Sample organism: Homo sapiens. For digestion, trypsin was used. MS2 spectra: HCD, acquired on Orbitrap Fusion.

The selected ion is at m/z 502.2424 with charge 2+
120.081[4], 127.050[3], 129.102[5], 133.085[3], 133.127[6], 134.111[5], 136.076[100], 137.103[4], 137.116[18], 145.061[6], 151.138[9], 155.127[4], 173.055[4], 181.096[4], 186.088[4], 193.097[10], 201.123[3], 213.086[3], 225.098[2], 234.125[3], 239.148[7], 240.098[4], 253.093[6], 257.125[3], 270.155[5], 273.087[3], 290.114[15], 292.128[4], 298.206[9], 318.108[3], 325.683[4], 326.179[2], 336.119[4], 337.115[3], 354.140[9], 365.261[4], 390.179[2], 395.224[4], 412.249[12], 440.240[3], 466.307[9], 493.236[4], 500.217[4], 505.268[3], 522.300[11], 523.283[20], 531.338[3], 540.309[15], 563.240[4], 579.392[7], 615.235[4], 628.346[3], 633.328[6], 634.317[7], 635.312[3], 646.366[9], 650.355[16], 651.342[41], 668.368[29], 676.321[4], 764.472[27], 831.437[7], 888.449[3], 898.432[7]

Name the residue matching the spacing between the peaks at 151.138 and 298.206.
The spacing of 147.068 matches phenylalanine (F), whose residue mass is 147.068.

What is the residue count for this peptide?
Its length is 8 residues.

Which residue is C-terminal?
Lysine [K].

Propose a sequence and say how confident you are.
DGYQQNFK(+4) (almost certain)

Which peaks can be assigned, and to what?
y(1)	151.138
y(2)	298.206
y(3)	412.249
y(4)	540.309
y(5)	668.368
y(6)	831.437
y(7)	888.449
b(2)	173.055
b(3)	336.119
y(1)-H2O	133.127
y(1)-NH3	134.111
y(3)-NH3	395.224
y(4)-H2O	522.300
y(4)-NH3	523.283
y(5)-NH3	651.342
b(3)-H2O	318.108
a(2)	145.061
precursor-H2O++	493.236
internal QQ	257.125
internal YQ	292.128
internal QNF	390.179
imm. F	120.081
imm. Y	136.076